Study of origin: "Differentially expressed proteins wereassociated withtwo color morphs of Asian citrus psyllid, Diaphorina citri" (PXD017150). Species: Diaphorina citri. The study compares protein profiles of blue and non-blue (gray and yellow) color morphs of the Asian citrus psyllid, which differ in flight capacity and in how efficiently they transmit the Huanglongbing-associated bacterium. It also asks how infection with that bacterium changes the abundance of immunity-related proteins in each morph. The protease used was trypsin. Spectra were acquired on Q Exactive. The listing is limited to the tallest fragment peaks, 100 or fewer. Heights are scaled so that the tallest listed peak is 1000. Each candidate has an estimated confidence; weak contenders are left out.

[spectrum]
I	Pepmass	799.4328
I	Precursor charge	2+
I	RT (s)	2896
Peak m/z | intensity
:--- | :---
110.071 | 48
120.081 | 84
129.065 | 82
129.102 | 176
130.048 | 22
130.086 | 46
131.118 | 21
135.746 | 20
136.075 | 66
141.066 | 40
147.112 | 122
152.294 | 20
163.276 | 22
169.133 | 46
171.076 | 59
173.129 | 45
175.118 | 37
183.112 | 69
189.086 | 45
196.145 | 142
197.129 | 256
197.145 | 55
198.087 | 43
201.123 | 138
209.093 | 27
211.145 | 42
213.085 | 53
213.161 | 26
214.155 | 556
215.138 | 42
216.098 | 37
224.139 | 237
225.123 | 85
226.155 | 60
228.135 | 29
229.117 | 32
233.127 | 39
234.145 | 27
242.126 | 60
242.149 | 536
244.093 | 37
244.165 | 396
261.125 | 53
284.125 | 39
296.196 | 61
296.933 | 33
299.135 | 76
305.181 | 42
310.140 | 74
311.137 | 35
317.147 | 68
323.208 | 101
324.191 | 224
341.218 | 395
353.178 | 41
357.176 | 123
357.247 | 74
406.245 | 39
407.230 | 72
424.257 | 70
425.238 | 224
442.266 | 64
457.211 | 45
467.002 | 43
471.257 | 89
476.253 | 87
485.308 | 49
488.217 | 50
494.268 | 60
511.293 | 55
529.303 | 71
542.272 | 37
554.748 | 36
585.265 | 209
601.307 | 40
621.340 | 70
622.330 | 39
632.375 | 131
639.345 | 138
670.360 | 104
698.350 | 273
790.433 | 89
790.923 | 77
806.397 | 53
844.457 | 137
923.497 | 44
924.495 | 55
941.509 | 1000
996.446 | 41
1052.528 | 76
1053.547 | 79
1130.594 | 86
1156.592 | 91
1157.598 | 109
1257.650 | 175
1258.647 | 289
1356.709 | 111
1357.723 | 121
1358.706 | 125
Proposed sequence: QLVTSQPPDFQLPK (very strong, 99%)
Modifications: none; Molecular formula: C73H116N18O22; Theoretical neutral mass: 1596.8512 Da; Precursor mass error: -0.1 ppm; Cleavages seen: 10 of 13; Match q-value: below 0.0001; Protein match: Probable 4-coumarate--CoA ligase 1 (LOC103505627, A0A3Q0IPY3); Protein positions: 42-55; Order taken from the database: Q1-L2, S5-Q6, P8-D9
Ion assignments: immonium F at 120.081 | y1-H2O at 129.102 | y1-NH3 at 130.086 | y1 at 147.112 | int(TS-H2O) at 171.076 | int(VT-CO) at 173.129 | int(VT-H2O) at 183.112 | int(TS) at 189.086 | int(SQ-H2O) at 198.087 | int(VT) at 201.123 | int(LP) at 211.145 | int(PD) at 213.085 | int(LV) at 213.161 | a2 at 214.155 | int(SQ) at 216.098 | b2-H2O at 224.139 | b2-NH3 at 225.123 | y2-H2O at 226.155 | b2 at 242.149 | y2 at 244.165 | int(TSQ-H2O) at 299.135 | int(PPD) at 310.140 | int(TSQ) at 317.147 | b3-H2O at 323.208 | b3-NH3 at 324.191 | b3 at 341.218 | y3 at 357.247 | b4-H2O at 424.257 | b4-NH3 at 425.238 | b4 at 442.266 | int(PPDF) at 457.211 | y8²⁺ at 471.257 | y4 at 485.308 | int(PDFQ) at 488.217 | int(PPDFQ) at 585.265 | y5 at 632.375 | b6-H2O at 639.345 | int(PPDFQL) at 698.350 | prec-H2O²⁺ at 790.433 | prec-NH3²⁺ at 790.923 | y7 at 844.457 | y8-H2O at 923.497 | y8 at 941.509 | y10 at 1156.592 | y10 iso1 at 1157.598 | y11 at 1257.650 | y12 at 1356.709 | y12 iso1 at 1357.723